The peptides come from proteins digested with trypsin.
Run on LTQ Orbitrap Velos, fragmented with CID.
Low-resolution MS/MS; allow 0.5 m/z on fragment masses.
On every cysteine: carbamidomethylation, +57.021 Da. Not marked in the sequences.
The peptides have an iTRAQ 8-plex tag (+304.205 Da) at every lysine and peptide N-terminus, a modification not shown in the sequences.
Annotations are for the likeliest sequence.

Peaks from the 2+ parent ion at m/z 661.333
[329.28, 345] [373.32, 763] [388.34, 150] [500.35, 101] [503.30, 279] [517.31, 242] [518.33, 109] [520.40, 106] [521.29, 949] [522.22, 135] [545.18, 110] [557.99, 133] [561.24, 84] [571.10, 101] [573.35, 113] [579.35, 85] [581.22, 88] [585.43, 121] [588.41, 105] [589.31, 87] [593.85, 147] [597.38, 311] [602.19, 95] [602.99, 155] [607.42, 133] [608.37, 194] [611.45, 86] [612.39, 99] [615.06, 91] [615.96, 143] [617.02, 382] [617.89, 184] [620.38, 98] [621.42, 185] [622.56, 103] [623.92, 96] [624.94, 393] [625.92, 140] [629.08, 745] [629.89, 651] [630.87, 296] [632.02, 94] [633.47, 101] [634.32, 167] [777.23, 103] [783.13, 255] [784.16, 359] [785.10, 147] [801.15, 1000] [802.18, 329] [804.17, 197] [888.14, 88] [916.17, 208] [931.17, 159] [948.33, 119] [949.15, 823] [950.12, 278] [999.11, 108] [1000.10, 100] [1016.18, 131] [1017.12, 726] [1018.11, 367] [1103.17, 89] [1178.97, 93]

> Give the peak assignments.
373.32 [y3], 545.18 [y5], 801.15 [y7], 916.17 [y8], 521.29 [b2], 777.23 [b4], 949.15 [b6], 783.13 [y7-H2O], 931.17 [b6-H2O], 522.22 [b2 13C], 802.18 [y7 13C], 950.12 [b6 13C]

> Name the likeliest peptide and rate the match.
TDQQGDTPR (prob. 85%)